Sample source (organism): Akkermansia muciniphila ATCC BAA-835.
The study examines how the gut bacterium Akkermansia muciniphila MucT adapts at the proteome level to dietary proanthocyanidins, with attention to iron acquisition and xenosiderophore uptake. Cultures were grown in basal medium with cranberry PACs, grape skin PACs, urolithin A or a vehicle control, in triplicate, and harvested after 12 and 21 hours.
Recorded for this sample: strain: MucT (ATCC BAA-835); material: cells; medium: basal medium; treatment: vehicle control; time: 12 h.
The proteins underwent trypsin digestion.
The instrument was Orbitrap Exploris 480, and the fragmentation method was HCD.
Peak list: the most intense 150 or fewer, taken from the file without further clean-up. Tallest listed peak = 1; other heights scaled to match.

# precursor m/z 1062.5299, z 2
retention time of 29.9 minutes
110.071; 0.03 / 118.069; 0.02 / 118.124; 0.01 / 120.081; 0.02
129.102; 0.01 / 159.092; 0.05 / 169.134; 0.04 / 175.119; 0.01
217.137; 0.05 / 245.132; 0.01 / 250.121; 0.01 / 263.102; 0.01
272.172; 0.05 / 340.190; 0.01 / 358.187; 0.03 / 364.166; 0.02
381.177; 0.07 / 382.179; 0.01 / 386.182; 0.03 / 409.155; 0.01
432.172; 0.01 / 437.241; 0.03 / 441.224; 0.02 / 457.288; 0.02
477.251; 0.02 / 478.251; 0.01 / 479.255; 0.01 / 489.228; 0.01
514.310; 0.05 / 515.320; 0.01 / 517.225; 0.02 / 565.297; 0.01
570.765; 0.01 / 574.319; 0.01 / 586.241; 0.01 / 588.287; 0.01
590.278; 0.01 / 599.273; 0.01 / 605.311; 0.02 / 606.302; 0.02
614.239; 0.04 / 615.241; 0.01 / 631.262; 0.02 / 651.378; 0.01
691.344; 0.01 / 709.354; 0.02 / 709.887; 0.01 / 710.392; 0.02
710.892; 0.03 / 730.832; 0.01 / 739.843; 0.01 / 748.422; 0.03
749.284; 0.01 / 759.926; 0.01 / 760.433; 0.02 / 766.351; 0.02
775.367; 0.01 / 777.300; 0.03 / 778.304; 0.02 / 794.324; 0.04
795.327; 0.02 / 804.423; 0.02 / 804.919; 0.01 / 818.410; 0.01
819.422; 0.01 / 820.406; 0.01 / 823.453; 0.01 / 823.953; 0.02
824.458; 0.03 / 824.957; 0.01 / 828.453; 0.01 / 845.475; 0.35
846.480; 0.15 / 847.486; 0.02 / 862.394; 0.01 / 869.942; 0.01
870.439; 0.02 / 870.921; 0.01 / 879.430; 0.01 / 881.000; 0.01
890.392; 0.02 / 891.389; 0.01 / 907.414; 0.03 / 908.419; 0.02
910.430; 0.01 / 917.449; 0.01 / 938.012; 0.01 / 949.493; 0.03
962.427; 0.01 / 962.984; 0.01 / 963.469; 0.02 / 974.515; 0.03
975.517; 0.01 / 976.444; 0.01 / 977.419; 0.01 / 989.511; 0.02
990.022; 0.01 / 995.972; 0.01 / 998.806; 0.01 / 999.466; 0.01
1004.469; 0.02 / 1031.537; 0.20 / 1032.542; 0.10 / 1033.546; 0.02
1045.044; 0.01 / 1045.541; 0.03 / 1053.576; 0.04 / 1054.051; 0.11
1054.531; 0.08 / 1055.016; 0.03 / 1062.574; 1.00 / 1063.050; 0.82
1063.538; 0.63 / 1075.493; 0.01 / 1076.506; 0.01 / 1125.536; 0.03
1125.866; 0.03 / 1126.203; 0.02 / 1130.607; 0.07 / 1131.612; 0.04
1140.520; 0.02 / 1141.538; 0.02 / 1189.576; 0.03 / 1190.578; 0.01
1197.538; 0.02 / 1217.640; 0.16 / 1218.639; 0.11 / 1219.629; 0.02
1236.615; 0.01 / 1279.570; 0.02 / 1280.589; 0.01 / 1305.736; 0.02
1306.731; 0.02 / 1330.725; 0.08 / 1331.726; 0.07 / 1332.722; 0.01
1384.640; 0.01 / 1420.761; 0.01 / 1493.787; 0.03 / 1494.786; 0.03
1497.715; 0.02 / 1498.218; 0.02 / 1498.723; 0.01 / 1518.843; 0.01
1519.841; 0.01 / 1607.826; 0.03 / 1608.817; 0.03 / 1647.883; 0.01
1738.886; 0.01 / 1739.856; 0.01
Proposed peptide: AGAWMNYLSVGEPPHGGKPR
P(correct): 99%
Theoretical neutral mass: 2123.0371 Da; Matched intensity: 37%; Bonds covered: 15 of 19; Protein match: oligopeptidase A (Amuc_2167, B2UPU6); Residues: 438-457; Stretches of unproven order: A1-A3, P14-H15, G17-K18
Explained peaks: 110.071 (imm H) | 159.092 (imm W) | 175.119 (y1) | 272.172 (y2) | 358.187 (a4) | 381.177 (internal GEPP) | 382.179 (internal GEPP 13C) | 386.182 (b4) | 409.155 (internal MNY) | 432.172 (internal WMN) | 457.288 (y4) | 489.228 (a5) | 514.310 (y5) | 517.225 (b5) | 614.239 (b6-NH3) | 615.241 (b6-NH3 13C) | 631.262 (b6) | 748.422 (y7) | 777.300 (b7-NH3) | 778.304 (b7-NH3 13C) | 794.324 (b7) | 795.327 (b7 13C) | 804.423 (y15++) | 804.919 (y15++ 13C) | 828.453 (y8-NH3) | 845.475 (y8) | 846.480 (y8 13C) | 847.486 (y8 13C2) | 869.942 (y16++) | 870.439 (y16++ 13C) | 890.392 (b8-NH3) | 891.389 (b8-NH3 13C) | 907.414 (b8) | 908.419 (b8 13C) | 962.984 (y17++) | 974.515 (y9) | 975.517 (y9 13C) | 976.444 (b9-H2O) | 977.419 (b9-NH3) | 1031.537 (y10) | 1032.542 (y10 13C) | 1033.546 (y10 13C2) | 1075.493 (b10-H2O) | 1130.607 (y11) | 1131.612 (y11 13C) | 1217.640 (y12) | 1218.639 (y12 13C) | 1279.570 (b12) | 1330.725 (y13) | 1331.726 (y13 13C) | 1332.722 (y13 13C2) | 1493.787 (y14) | 1494.786 (y14 13C) | 1607.826 (y15) | 1608.817 (y15 13C) | 1738.886 (y16)